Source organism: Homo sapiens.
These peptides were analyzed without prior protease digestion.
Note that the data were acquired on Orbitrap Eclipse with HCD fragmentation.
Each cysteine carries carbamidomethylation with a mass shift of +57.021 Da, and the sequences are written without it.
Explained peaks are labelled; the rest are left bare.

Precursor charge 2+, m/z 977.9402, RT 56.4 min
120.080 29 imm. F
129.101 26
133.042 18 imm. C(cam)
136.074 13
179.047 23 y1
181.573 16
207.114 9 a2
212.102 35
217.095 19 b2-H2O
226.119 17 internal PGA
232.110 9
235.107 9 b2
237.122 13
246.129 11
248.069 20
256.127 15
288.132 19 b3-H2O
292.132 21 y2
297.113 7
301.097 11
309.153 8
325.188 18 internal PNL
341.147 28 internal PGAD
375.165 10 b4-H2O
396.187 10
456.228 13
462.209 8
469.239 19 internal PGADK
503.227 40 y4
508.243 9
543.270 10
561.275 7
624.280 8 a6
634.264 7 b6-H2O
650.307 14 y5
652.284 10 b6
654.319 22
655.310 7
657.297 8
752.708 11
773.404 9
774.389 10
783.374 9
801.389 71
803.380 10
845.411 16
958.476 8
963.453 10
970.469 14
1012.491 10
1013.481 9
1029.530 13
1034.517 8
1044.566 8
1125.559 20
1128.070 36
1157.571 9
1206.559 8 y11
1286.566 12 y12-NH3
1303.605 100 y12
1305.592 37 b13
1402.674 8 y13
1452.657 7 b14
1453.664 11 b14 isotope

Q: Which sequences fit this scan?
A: FSASCVPGADKGQFPNLC
Estimated confidence: very strong

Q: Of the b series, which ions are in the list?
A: b2, b6, b13 and b14.

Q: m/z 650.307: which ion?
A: For m/z 650.307, the assignment is y5: the last 5 residues (FPNLC), charge 1+.